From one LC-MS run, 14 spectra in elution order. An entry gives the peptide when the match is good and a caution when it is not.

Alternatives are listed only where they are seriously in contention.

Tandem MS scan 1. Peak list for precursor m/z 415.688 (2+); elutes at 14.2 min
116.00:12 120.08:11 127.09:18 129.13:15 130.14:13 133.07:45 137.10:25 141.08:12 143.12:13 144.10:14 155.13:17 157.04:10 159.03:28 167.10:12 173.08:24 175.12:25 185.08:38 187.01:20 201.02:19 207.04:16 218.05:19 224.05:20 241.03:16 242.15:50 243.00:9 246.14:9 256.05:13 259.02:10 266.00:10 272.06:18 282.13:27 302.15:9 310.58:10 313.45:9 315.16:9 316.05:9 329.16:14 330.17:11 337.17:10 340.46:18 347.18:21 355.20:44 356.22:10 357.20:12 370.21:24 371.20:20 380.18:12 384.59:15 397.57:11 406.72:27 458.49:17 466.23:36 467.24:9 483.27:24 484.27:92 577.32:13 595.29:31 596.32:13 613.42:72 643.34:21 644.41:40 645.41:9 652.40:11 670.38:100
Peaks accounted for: 185.08 = y1+ +R(+10), 242.15 = y2+ +G, 355.20 = y3+ +L, 484.27 = y4+ +E, 613.42 = y5+ +E, 670.38 = y6+ +G, 218.05 = b2+ +C(cam)G, 347.18 = b3+ +E, 167.10 = y1-H2O+, 329.16 = b3-H2O+, 133.07 = a1+, 406.72 = parent-H2O++, 356.22 = y3+ 13C
Candidates:
- C(cam)GEELGR(+10) [99%]
Molecular formula: C25[13C]6H53N7[15N]4O13S
Matched intensity: 40%
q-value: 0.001
Organism: Homo sapiens

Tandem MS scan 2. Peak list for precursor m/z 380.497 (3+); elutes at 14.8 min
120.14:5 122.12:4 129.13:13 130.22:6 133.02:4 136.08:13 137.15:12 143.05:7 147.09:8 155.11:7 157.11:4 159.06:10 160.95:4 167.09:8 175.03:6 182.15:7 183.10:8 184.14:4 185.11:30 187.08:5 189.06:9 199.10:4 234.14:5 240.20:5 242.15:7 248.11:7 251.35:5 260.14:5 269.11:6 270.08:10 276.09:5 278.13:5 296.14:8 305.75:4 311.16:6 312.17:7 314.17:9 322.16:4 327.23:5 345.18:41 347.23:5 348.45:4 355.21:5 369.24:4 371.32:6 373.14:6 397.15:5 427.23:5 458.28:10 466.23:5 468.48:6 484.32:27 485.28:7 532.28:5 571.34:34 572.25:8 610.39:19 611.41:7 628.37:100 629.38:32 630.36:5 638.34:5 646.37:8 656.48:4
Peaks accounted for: 185.11 = y1+ +R(+10), 242.15 = y2+ +G, 355.21 = y3+ +I, 484.32 = y4+ +E, 187.08 = b2+ +DA, 347.23 = b3+ +C(cam), 167.09 = y1-H2O+, 159.06 = a2+, 485.28 = y4+ 13C
Candidates:
- DAC(cam)DGHEIGR(+10) [90%]
Molecular formula: C37[13C]6H68N12[15N]4O18S
Matched intensity: 16%
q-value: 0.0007
Organism: Homo sapiens

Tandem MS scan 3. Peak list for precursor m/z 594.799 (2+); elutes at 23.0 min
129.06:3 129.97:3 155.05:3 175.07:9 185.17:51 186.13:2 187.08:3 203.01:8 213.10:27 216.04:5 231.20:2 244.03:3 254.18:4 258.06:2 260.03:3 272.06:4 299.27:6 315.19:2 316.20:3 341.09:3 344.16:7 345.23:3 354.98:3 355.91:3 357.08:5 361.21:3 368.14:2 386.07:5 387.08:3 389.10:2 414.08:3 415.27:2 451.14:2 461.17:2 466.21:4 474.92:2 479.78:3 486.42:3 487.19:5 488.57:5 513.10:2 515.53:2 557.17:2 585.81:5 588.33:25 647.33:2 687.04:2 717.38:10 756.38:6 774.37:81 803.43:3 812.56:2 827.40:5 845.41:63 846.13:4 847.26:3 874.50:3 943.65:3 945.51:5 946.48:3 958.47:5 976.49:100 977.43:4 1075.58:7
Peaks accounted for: 487.19 = y4+, 588.33 = y5+ +T, 717.38 = y6+ +E, 774.37 = y7+ +G, 845.41 = y8+ +A, 976.49 = y9+ +M, 1075.58 = y10+ +V, 213.10 = b2+ +LV, 344.16 = b3+ +M, 415.27 = b4+ +A, 803.43 = b8+, 254.18 = y2-H2O+, 756.38 = y7-H2O+, 827.40 = y8-H2O+, 958.47 = y9-H2O+, 316.20 = a3+, 185.17 = y1+ or a2+, 585.81 = parent-H2O++, 977.43 = y9+ 13C
Candidates:
- LVMAGETTNSR(+10) [99%]
Molecular formula: C41[13C]6H83N11[15N]4O18S
Matched intensity: 73%
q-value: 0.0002
Organism: Homo sapiens

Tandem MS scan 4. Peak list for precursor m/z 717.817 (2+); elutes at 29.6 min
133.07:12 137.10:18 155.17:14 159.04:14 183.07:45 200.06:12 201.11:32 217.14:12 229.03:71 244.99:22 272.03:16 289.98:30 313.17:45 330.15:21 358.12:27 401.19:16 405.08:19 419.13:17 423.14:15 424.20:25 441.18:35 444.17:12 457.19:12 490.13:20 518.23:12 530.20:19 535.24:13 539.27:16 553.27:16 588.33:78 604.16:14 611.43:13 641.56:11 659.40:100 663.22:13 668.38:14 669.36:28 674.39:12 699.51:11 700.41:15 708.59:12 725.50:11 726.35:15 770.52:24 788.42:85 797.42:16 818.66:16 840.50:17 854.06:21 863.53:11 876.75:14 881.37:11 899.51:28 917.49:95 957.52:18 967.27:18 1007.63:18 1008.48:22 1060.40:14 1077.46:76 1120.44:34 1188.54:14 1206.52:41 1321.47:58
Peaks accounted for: 155.17 = y1+ +K(+8), 313.17 = y3+ +GT, 441.18 = y4+ +Q, 588.33 = y5+ +F, 659.40 = y6+ +A, 788.42 = y7+ +E, 917.49 = y8+ +E, 1077.46 = y9+ +C(cam), 539.27 = y9++, 1206.52 = y10+ +E, 1321.47 = y11+ +D, 229.03 = b2+ +LD, 358.12 = b3+ +E, 518.23 = b4+ +C(cam), 137.10 = y1-H2O+, 424.20 = y4-NH3+, 1060.40 = y9-NH3+, 1188.54 = y10-H2O+, 201.11 = a2+, 330.15 = a3+, 490.13 = a4+
Candidates:
- LDEC(cam)EEAFQGTK(+8) [99%]
Molecular formula: C53[13C]6H91N13[15N]2O24S
Matched intensity: 55%
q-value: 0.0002
Organism: Homo sapiens

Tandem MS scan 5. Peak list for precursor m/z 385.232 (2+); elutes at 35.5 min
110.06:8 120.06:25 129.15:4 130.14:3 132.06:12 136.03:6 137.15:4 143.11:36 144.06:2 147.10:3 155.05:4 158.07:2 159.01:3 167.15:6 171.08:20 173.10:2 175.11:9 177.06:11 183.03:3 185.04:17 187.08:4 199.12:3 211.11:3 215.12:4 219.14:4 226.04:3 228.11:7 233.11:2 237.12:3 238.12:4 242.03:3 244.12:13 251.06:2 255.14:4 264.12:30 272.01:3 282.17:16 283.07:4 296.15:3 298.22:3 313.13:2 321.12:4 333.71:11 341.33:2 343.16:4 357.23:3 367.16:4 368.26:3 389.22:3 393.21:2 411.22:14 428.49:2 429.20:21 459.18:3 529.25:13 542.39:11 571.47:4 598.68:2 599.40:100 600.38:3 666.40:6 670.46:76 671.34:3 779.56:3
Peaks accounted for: 185.04 = y1+ +R(+10), 282.17 = y2+ +P, 429.20 = y3+ +F, 542.39 = y4+ +I, 599.40 = y5+ +G, 670.46 = y6+ +A, 171.08 = b2+ +VA, 228.11 = b3+ +G, 341.33 = b4+ +I, 167.15 = y1-H2O+, 264.12 = y2-H2O+, 411.22 = y3-H2O+, 143.11 = a2+, 120.06 = imm F, 600.38 = y5+ 13C, 671.34 = y6+ 13C
Candidates:
- VAGIFPR(+10) [99%]
Molecular formula: C30[13C]6H58N6[15N]4O8
Matched intensity: 64%
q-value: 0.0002
Organism: Homo sapiens

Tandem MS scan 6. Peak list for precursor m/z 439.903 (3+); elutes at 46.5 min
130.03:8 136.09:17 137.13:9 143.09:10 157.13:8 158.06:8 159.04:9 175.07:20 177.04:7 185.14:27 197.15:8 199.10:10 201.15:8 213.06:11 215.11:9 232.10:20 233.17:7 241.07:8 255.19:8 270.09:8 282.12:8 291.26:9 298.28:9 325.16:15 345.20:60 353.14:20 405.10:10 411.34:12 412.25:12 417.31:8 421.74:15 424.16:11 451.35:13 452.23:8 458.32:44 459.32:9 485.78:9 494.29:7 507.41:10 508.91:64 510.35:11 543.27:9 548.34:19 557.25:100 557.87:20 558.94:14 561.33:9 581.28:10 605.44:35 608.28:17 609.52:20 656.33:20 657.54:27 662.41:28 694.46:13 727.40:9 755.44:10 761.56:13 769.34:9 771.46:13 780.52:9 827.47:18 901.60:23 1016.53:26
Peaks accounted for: 175.07 = y1+ +R, 232.10 = y2+ +G, 345.20 = y3+ +I, 458.32 = y4+ +I, 605.44 = y5+ +F, 662.41 = y6+ +G, 761.56 = y7+ +V, 561.33 = y10++ +DGM(cam), 197.15 = b2+ +VP, 557.25 = b5+ +DGM(cam), 656.33 = b6+ +V, 157.13 = y1-H2O+, 215.11 = y2-NH3+, 421.74 = b8-H2O++, 459.32 = y4+ 13C
Candidates:
- VPDGM(cam)VGFIIGR [30%]
- (cam)-VPDGMVGFIIGR [30%]
- VPD(cam)GMVGFIIGR [15%]
The doubt is over which residue is modified.

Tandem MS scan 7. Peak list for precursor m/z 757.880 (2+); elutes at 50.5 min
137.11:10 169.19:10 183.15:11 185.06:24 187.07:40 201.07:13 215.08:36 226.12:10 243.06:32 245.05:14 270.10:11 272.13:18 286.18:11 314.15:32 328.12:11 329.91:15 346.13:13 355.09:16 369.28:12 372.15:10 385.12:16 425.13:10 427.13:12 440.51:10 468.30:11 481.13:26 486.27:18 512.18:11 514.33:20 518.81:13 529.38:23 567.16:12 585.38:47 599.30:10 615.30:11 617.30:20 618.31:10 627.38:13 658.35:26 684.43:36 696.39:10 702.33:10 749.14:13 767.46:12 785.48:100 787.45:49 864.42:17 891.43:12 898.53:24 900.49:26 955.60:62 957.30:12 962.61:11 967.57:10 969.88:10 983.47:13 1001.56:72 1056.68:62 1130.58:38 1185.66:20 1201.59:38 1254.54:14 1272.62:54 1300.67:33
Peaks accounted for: 185.06 = y1+ +R(+10), 314.15 = y2+ +E, 514.33 = y4+ +SL, 585.38 = y5+ +A, 684.43 = y6+ +V, 785.48 = y7+ +T, 898.53 = y8+ +I, 955.60 = y9+ +G, 1056.68 = y10+ +T, 1185.66 = y11+ +E, 1300.67 = y12+ +D, 215.08 = b2+ +DV, 617.30 = b6+, 1001.56 = b10+, 1201.59 = b12+ +SL, 767.46 = y7-H2O+, 599.30 = b6-H2O+, 983.47 = b10-H2O+, 187.07 = a2+, 702.33 = a7+, 749.14 = parent-H2O++, 618.31 = b6+ 13C
Candidates:
- DVDETGITVASLER(+10) [99%]
Molecular formula: C56[13C]6H105N13[15N]4O26
Matched intensity: 51%
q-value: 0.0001
Organism: Homo sapiens

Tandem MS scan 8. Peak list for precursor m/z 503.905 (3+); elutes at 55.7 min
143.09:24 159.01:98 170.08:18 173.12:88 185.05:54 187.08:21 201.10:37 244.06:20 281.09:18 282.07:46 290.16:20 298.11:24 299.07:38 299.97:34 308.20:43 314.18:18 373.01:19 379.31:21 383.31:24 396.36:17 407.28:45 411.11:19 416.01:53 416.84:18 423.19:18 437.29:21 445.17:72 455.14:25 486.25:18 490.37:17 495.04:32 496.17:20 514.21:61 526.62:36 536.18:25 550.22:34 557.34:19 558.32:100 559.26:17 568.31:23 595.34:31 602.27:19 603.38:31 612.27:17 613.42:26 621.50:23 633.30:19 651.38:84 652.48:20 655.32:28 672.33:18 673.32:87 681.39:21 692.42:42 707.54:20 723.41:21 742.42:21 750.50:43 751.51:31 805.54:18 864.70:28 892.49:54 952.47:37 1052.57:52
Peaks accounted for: 185.05 = y1+ +R(+10), 314.18 = y2+ +E, 445.17 = y3+ +M, 558.32 = y4+ +L, 673.32 = y5+ +D, 602.27 = y9++, 308.20 = b3+ +HGI, 407.28 = b4+ +V, 536.18 = b5+ +E, 651.38 = b6+ +D, 952.47 = b8+ +WD, 655.32 = y5-H2O+, 290.16 = b3-H2O+, 633.30 = b6-H2O+, 379.31 = a4+, 159.01 = imm W, 559.26 = y4+ 13C, 652.48 = b6+ 13C
Candidates:
- HGIVEDWDLMER(+10) [99%]
Molecular formula: C59[13C]6H98N14[15N]4O21S
Matched intensity: 38%
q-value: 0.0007
Organism: Homo sapiens

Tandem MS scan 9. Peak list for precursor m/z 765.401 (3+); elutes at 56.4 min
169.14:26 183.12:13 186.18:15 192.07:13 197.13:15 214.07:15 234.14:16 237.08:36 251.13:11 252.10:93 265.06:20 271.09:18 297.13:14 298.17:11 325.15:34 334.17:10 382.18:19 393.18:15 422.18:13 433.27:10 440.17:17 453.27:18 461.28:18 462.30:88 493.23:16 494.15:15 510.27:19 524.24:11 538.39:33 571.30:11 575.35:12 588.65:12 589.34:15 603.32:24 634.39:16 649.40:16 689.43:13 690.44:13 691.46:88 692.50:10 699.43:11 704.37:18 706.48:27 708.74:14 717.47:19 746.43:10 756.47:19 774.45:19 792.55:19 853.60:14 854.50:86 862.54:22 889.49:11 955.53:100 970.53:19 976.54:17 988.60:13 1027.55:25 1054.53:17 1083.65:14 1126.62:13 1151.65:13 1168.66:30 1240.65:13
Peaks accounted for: 252.10 = y2+ +PK(+8), 183.12 = y3++ +I, 462.30 = y4+ +P, 634.39 = y6+ +GD, 691.46 = y7+ +G, 854.50 = y8+ +Y, 955.53 = y9+ +T, 1054.53 = y10+ +V, 1168.66 = y11+ +N, 853.60 = y17++, 265.06 = b2+ +YT, 461.28 = b4+ +PV, 589.34 = b5+ +Q, 717.47 = b6+ +Q, 774.45 = b7+ +G, 970.53 = b9+ +PV, 1027.55 = b10+ +G, 1126.62 = b11+ +V, 1240.65 = b12+ +N, 1151.65 = y11-NH3+, 571.30 = b5-H2O+, 699.43 = b6-H2O+, 756.47 = b7-H2O+, 237.08 = a2+, 334.17 = a3+, 433.27 = a4+, 689.43 = a6+, 746.43 = a7+, 692.50 = y7+ 13C
Candidates:
- YTPVQQGPVGVNVTYGGDPIPK(+8) [99%]
Molecular formula: C98[13C]6H160N24[15N]2O32
Matched intensity: 59%
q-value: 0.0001
Organism: Homo sapiens

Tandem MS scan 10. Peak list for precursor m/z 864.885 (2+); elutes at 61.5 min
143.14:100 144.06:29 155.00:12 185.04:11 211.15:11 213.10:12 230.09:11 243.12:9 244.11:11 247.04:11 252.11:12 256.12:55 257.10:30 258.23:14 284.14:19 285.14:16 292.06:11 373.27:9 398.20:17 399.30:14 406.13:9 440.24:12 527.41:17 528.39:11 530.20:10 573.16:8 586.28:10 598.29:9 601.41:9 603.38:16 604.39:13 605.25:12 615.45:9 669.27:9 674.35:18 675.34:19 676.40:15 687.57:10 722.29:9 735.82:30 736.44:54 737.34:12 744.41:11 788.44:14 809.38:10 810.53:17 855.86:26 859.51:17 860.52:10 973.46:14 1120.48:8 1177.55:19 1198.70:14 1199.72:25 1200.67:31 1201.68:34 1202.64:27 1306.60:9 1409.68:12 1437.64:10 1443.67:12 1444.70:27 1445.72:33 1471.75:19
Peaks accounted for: 155.00 = y1+ +K(+8), 373.27 = y3+ +AF, 615.45 = y5+ +LE, 744.41 = y6+ +E, 859.51 = y7+ +D, 973.46 = y8+ +N, 1120.48 = y9+ +F, 1177.55 = y10+ +G, 1306.60 = y11+ +E, 1437.64 = y12+ +M, 292.06 = b2+ +QY, 284.14 = y2-H2O+, 598.29 = y5-NH3+, 406.13 = b3-NH3+, 1409.68 = b12-H2O+, 855.86 = parent-H2O++, 860.52 = y7+ 13C
Candidates:
- QYMEGFNDELEAFK(+8) [90%]
Molecular formula: C71[13C]6H109N15[15N]2O26S
Matched intensity: 19%
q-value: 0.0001
Organism: Homo sapiens

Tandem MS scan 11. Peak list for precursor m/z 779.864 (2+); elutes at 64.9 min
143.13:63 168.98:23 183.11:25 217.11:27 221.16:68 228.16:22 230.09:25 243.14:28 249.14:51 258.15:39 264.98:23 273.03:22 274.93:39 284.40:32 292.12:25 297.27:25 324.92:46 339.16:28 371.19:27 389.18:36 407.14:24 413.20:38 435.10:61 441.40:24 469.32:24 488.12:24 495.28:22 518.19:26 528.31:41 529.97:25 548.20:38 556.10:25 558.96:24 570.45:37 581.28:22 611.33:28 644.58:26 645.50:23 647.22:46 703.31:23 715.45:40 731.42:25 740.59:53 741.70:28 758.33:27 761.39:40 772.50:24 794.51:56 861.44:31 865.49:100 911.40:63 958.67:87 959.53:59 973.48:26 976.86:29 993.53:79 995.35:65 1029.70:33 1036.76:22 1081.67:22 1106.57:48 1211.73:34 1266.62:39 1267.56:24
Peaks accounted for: 284.40 = y2+ +VR(+10), 518.19 = y4+ +SF, 647.22 = y5+ +E, 794.51 = y6+ +F, 865.49 = y7+ +A, 993.53 = y8+ +Q, 1106.57 = y9+ +I, 1266.62 = y10+ +C(cam), 715.45 = y11++ +Y, 413.20 = y3-H2O+, 435.10 = b3-H2O+, 548.20 = b4-H2O+, 1267.56 = y10+ 13C
Candidates:
- EYC(cam)IQAFESFVR(+10) [99%]
Molecular formula: C64[13C]6H101N13[15N]4O21S
Matched intensity: 27%
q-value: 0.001
Organism: Homo sapiens

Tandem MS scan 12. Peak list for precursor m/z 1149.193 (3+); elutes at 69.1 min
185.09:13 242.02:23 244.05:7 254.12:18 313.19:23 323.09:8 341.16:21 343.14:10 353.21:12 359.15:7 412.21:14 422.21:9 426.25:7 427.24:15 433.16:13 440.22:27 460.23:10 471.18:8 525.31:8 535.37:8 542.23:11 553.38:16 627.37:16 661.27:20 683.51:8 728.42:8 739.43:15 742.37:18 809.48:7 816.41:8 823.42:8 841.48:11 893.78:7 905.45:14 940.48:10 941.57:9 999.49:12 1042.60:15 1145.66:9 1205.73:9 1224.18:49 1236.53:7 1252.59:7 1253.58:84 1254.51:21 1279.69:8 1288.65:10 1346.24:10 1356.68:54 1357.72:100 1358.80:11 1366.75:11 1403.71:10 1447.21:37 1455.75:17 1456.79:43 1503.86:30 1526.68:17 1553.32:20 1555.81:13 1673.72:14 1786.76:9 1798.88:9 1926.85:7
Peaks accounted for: 427.24 = y3+ +LER(+10), 542.23 = y4+ +D, 742.37 = y6+ +AE, 905.45 = y7+ +Y, 1042.60 = y8+ +H, 1253.58 = y10+ +PN, 627.37 = y10++, 1366.75 = y11+ +I, 1526.68 = y12+ +C(cam), 1673.72 = y13+ +F, 1786.76 = y14+ +L, 893.78 = y14++, 1224.18 = y20++, 816.41 = y20+++, 1346.24 = y22++ +DE, 1403.71 = y23++ +D, 1447.21 = y24++ +S, 1503.86 = y25++ +I, 1553.32 = y26++ +V, 242.02 = b3+ +SPG, 341.16 = b4+ +V, 440.22 = b5+ +V, 553.38 = b6+ +I, 999.49 = b10+, 1145.66 = b21++, 1236.53 = y10-NH3+, 1279.69 = y21-H2O++, 323.09 = b4-H2O+, 422.21 = b5-H2O+, 535.37 = b6-H2O+, 313.19 = a4+, 412.21 = a5+, 185.09 = y1+ or b2+, 1288.65 = y21++ or a13+, 1254.51 = y10+ 13C
Candidates:
- SPGVVISDDEPGYDLDLFC(cam)IPNHYAEDLER(+10) [99%]
Molecular formula: C145[13C]6H223N33[15N]4O53S
Matched intensity: 57%
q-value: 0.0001
Organism: Homo sapiens

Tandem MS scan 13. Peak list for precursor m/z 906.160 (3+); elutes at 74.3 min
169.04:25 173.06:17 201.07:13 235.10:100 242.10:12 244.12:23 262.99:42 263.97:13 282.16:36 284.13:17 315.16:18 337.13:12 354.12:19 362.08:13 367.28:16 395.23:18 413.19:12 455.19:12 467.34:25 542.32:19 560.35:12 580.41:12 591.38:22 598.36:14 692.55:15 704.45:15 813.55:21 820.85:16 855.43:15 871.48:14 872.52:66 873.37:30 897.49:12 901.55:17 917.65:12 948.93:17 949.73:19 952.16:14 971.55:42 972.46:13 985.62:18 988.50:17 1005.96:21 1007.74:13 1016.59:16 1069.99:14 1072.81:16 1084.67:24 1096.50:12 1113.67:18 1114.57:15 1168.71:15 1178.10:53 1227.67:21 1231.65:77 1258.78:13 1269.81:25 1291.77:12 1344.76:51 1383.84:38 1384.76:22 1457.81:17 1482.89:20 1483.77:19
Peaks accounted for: 242.10 = y4++, 560.35 = y9++, 1291.77 = y11+ +AT, 901.55 = y16++, 952.16 = y17++ +T, 1016.59 = y18++ +E, 1258.78 = y22++, 201.07 = b2+ +TV, 1007.74 = y18-H2O++, 897.49 = b8-H2O+, 704.45 = b13-H2O++, 173.06 = a2+, 872.52 = y23+++ or y15++
Candidates:
- TVEELLETGLIQVATK(+8)EEELNAIR(+10) [50%]

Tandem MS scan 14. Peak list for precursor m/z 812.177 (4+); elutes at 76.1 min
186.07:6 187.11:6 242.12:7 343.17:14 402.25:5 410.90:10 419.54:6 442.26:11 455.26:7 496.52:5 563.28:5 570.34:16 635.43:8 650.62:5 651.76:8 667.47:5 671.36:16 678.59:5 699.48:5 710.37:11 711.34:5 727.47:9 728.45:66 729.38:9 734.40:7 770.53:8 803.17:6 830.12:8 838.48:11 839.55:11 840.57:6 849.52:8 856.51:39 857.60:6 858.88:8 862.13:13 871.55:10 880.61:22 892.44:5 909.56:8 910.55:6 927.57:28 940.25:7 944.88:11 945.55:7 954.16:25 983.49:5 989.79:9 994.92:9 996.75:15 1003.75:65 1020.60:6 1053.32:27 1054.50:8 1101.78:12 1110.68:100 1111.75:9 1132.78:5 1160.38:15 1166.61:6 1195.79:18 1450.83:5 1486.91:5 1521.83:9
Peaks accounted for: 242.12 = y2+ +GR(+10), 343.17 = y3+ +T, 442.26 = y4+ +V, 570.34 = y5+ +Q, 671.36 = y6+ +T, 728.45 = y7+ +G, 856.51 = y8+ +Q, 927.57 = y9+ +A, 1486.91 = y14+, 635.43 = b6+, 734.40 = b7+ +V, 849.52 = b8+ +D, 1166.61 = b11+ +GFI, 1450.83 = b14+ +ANV, 1521.83 = b15+ +A, 830.12 = b16++ +H, 880.61 = b17++ +T, 954.16 = b18++ +F, 1003.75 = b19++ +V, 1053.32 = b20++ +V, 1110.68 = b21++ +D, 1160.38 = b22++ +V, 1195.79 = b23++ +A, 710.37 = y7-H2O+, 909.56 = y9-H2O+, 1101.78 = b21-H2O++, 838.48 = y8-H2O+ or y24+++, 871.55 = b17-H2O++ or y25+++, 729.38 = y7+ 13C, 857.60 = y8+ 13C
Candidates:
- IDLGVHVDGFIANVAHTFVVDVAQGTQVTGR(+10) [99%]
Molecular formula: C138[13C]6H227N37[15N]4O44
Matched intensity: 71%
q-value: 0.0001
Organism: Homo sapiens

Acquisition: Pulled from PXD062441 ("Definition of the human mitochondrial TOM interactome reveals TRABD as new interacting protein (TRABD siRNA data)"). organism=Homo sapiens. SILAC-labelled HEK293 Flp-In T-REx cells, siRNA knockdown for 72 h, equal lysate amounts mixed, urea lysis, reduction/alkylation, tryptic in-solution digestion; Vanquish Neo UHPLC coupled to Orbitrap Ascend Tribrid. Sample details: strain: HEK293 Flp-In T-REx; material: whole cell lysate; medium: SILAC DMEM high glucose with 10% dialyzed FBS; time: 72 h after siRNA transfection; silac mix: TRABD siRNA versus non-targeting siRNA. Digestion of the proteins employed trypsin. Fragmentation: HCD; instrument: Orbitrap Ascend. Fragment masses are of low resolution, good to about 0.5 m/z.